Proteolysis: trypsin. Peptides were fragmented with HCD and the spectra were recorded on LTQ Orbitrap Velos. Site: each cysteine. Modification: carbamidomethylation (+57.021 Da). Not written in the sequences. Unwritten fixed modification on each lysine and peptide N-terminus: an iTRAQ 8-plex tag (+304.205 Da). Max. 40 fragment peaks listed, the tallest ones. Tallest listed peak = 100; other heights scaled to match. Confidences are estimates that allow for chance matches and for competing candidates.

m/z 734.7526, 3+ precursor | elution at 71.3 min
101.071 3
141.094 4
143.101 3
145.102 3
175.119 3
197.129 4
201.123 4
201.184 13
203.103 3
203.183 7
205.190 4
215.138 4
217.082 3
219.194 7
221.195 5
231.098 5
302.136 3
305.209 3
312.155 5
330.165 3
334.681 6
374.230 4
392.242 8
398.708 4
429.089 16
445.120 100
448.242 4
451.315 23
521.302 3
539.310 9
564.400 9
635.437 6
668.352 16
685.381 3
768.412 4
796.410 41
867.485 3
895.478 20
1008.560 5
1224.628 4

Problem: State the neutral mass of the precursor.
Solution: 2201.236 Da, obtained as 3 × (m/z − 1.00728).

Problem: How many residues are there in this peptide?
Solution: Its length is 14 residues.

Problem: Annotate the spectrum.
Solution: 451.315 -> y1 | 564.400 -> y2 | 635.437 -> y3 | 392.242 -> b1 | 539.310 -> b2 | 668.352 -> b3 | 796.410 -> b4 | 895.478 -> b5 | 1008.560 -> b6 | 1224.628 -> b8 | 374.230 -> y4-NH3++ | 521.302 -> b2-H2O | 768.412 -> a4 | 867.485 -> a5 | 302.136 -> internal TEA | 312.155 -> internal LTD-H2O | 330.165 -> internal LTD | 101.071 -> Imm-Q | 305.209 -> intact tag

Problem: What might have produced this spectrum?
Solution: SFEQVLTDITEAIK (99%)

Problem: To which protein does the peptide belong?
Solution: Neuronal migration protein doublecortin (Dcx, Q9ESI7, Rattus norvegicus), residues 206 to 219; the same sequence is also encoded elsewhere (other genes: 1).

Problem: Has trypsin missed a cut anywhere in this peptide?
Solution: Zero.

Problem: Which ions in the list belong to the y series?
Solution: y1, y2 and y3.

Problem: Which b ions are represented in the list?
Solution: b1, b2, b3, b4, b5, b6 and b8.